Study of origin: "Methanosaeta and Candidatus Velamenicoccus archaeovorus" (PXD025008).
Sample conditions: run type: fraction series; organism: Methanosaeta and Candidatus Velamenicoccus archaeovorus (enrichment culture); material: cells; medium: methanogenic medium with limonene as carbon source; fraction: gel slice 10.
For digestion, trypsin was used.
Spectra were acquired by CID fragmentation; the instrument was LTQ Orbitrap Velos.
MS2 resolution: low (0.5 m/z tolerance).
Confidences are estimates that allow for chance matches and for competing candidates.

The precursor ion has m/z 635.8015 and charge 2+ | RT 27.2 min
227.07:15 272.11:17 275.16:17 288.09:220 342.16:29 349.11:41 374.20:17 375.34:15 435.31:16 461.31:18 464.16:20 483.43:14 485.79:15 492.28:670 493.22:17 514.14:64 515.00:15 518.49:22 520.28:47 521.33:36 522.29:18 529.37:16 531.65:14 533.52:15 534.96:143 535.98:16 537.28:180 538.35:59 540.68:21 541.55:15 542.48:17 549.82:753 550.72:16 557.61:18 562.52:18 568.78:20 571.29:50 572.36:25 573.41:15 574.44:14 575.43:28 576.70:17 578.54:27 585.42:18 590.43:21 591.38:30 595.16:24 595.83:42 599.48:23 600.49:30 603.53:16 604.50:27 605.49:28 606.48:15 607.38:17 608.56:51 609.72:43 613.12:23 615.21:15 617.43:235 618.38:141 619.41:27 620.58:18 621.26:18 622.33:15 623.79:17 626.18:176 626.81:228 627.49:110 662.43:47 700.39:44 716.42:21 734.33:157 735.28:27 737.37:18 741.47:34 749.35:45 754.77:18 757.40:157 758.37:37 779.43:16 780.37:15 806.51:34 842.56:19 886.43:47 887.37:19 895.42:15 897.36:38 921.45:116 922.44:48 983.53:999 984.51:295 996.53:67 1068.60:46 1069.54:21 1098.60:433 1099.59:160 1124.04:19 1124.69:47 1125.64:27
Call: TADPEGYYVQK
ID confidence: confident
Calculated mass: 1269.5877 Da; Precursor mass error: +0.6 ppm; Explained intensity: 67%; Bonds covered: 9 of 10; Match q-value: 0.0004; Residues whose order the peaks leave open: T1-A2
Ions assigned:
y4+: 537.28
y5+: 700.39
y6+: 757.40
y7+: 886.43
y8+: 983.53
y8++: 492.28
y9+: 1098.60
y9++: 549.82
b3+: 288.09
b5+: 514.14
b6+: 571.29
b7+: 734.33
b8+: 897.36
b9+: 996.53
b10+: 1124.69
y4-NH3+: 520.28
b7-H2O+: 716.42
p-H2O++: 626.81
b5+ isotope: 515.00
y4+ isotope: 538.35
b6+ isotope: 572.36
b7+ isotope: 735.28
y6+ isotope: 758.37
y7+ isotope: 887.37
y8+ isotope: 984.51
y9+ isotope: 1099.59
b10+ isotope: 1125.64